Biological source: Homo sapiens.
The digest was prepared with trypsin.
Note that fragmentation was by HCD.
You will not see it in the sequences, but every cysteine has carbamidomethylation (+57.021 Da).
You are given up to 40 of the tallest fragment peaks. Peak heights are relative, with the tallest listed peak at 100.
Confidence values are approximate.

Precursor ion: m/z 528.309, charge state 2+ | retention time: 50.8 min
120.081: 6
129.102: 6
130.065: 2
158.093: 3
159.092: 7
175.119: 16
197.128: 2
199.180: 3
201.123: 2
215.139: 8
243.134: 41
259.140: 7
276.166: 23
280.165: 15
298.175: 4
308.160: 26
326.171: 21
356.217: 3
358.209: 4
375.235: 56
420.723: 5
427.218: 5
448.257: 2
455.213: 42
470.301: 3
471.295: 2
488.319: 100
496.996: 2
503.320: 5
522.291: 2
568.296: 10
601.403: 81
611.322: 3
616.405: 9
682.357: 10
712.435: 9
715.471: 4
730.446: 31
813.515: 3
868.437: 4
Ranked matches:
* (-17.03)-QTLEIIVTR [almost certain]
Modified residues: cyclisation to pyroglutamate on the N-terminus | Bond coverage: 6 of 8 | Source protein: BTB/POZ domain-containing protein 6 (BTBD6, Q96KE9) | Position in protein: 283-291 | Taxon: Homo sapiens | Observed mass: 1054.603 Da | Residues whose order the peaks leave open: Q1-L3
Matched peaks:
- y1 +R, 175.119
- y2 +T, 276.166
- y3 +V, 375.235
- y4 +I, 488.319
- y5 +I, 601.403
- y6 +E, 730.446
- b3 +(-17.03)-QTL, 326.171
- b4 +E, 455.213
- b5 +I, 568.296
- y1-NH3, 158.093
- y2-NH3, 259.140
- y3-NH3, 358.209
- y4-NH3, 471.295
- y6-H2O, 712.435
- b3-H2O, 308.160
- a3, 298.175
- a4, 427.218
- internal-TL-H2O, 197.128
- internal-VT, 201.123
- internal-TL, 215.139
- internal-LE, 243.134
- internal-LEI, 356.217